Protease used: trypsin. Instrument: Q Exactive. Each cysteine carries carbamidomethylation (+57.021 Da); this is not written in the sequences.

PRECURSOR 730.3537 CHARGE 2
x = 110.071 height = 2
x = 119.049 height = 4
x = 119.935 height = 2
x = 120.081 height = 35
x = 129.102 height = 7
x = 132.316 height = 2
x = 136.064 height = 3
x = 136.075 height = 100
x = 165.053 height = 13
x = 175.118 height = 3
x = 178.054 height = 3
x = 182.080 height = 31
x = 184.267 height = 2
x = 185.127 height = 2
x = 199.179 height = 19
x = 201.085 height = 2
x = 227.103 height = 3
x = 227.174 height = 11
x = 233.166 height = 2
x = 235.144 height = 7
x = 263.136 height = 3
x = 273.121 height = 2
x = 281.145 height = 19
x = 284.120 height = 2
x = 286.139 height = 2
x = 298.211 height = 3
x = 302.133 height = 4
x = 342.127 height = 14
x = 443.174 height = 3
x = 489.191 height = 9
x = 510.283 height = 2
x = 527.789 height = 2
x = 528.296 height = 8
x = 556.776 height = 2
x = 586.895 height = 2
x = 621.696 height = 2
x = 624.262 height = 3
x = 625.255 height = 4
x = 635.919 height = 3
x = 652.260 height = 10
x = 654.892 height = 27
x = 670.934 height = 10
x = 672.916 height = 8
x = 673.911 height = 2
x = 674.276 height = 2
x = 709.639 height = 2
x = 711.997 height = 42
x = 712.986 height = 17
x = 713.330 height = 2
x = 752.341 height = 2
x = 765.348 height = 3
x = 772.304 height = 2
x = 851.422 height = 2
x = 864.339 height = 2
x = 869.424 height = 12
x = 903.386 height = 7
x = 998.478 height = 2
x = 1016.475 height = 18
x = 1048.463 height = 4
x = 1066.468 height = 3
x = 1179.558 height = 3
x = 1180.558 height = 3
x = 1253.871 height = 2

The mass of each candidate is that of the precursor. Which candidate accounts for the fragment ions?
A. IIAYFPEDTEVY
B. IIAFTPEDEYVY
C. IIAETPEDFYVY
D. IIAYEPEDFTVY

C, IIAETPEDFYVY.

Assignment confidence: 99%
Explained peaks:
Imm-F	120.081
Imm-Y	136.075
y1	182.080
int IA	185.127
a2	199.179
int AE	201.085
int PE	227.103
b2	227.174
y2-H2O	263.136
y2	281.145
int AET-H2O	284.120
b3	298.211
int AET	302.133
int PED	342.127
int TPED	443.174
b5-H2O	510.283
b5	528.296
int PEDFY	652.260
b8-H2O	851.422
b8	869.424
b9-H2O	998.478
b9	1016.475
b10	1179.558
b10 iso1	1180.558